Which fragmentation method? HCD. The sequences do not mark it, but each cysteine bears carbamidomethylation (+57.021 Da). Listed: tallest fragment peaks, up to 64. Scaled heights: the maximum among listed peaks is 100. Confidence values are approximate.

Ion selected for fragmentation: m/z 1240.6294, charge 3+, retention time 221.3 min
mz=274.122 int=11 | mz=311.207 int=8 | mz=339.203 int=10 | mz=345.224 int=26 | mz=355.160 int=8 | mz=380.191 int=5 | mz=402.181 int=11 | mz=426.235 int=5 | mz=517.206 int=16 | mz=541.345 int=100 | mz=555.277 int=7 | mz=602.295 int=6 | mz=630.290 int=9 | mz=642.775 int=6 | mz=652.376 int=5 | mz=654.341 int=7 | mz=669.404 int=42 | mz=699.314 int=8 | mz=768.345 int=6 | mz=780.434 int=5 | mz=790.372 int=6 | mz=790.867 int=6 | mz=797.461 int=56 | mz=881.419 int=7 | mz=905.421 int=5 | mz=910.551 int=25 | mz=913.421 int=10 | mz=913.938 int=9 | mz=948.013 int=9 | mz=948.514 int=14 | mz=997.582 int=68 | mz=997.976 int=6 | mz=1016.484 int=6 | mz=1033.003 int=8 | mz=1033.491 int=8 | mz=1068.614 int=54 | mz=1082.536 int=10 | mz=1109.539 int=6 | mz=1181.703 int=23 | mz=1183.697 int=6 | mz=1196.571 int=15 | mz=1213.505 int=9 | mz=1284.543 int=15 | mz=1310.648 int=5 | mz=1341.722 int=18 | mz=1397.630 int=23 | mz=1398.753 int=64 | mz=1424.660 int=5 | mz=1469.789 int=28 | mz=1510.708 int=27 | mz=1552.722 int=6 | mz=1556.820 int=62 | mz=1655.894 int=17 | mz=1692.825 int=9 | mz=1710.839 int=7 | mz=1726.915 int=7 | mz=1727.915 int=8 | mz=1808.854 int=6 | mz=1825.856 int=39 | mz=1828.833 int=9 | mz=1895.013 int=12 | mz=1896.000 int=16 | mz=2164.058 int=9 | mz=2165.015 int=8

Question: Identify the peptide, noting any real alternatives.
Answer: {"CIQDISCQHAALLSLDPAAVSAGCLASLQQPVGIR": "confident"}

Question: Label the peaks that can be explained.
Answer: 274.122 = b2+ | 339.203 = internal PAAV | 345.224 = y3+ | 355.160 = internal DPAA | 402.181 = b3+ | 426.235 = internal PAAVS | 517.206 = b4+ | 541.345 = y5+ | 602.295 = a5+ | 630.290 = b5+ | 642.775 = b11++ | 652.376 = y6-NH3+ | 669.404 = y6+ | 699.314 = b12++ | 780.434 = y7-NH3+ | 790.372 = b14-H2O++ | 790.867 = b14-NH3++ | 797.461 = y7+ | 910.551 = y8+ | 913.421 = b16++ | 948.013 = y19++ | 948.514 = y19++ isotope | 997.582 = y9+ | 1033.003 = b19++ | 1068.614 = y10+ | 1082.536 = b20++ | 1181.703 = y11+ | 1213.505 = b10+ | 1284.543 = b11+ | 1341.722 = y12+ | 1397.630 = b12+ | 1398.753 = y13+ | 1469.789 = y14+ | 1510.708 = b13+ | 1556.820 = y15+ | 1655.894 = y16+ | 1692.825 = b15-H2O+ | 1710.839 = b15+ | 1726.915 = y17+ | 1727.915 = y17+ isotope | 1825.856 = b16+ | 1895.013 = y19+ | 1896.000 = y19+ isotope | 2164.058 = b20+